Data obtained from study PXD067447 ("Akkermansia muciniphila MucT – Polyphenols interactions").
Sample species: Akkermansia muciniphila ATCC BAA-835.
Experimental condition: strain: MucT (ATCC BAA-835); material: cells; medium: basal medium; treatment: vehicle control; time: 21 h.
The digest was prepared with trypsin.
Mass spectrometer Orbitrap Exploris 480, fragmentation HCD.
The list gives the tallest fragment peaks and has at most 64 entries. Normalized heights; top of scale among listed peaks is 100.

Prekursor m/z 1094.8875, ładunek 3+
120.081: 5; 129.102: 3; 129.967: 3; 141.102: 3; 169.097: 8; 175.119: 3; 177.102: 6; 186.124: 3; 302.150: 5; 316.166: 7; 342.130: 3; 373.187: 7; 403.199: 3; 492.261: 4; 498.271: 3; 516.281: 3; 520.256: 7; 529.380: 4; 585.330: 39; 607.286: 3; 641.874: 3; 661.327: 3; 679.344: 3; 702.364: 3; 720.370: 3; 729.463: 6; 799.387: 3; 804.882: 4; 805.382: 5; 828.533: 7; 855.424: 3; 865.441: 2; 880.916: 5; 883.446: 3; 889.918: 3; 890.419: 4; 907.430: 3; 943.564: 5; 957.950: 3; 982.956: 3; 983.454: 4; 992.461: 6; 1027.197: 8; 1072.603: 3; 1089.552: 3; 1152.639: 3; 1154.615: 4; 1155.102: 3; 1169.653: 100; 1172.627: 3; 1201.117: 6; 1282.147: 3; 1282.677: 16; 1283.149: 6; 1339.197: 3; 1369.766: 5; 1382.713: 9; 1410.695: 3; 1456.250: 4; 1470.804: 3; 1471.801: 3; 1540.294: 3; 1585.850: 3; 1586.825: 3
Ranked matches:
1) GFPAFSIYGKDVQDATDTSIPEDVAEKILR 99%
PTMs: none; Bond coverage: 18 of 29; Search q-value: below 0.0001; Source protein: L-fucose isomerase (fucI, B2UN39); Location: 131-160; Organism: Akkermansia muciniphila
Ion assignments: y1 at 175.119, y4 at 529.380, y6 at 729.463, y7 at 828.533, y8 at 943.564, y9 at 1072.603, y10 at 1169.653, y10(2+) at 585.330, y11(2+) at 641.874, y12 at 1369.766, y13 at 1470.804, y14 at 1585.850, y23(2+) at 1282.147, b3 at 302.150, b4 at 373.187, b5 at 520.256, b6 at 607.286, b7 at 720.370, b8 at 883.446, b13 at 1410.695, y10-17 at 1152.639, b7-18 at 702.364, b19-17(2+) at 992.461, a2 at 177.102, a5 at 492.261, a13 at 1382.713, internal-PA-28 at 141.102, internal-PA at 169.097, internal-GK at 186.124, internal-FPA at 316.166, internal-PED at 342.130, internal-PAFS at 403.199, internal-PAFSI at 516.281, internal-PAFSIY at 679.344, imm F at 120.081, y13 13C at 1471.801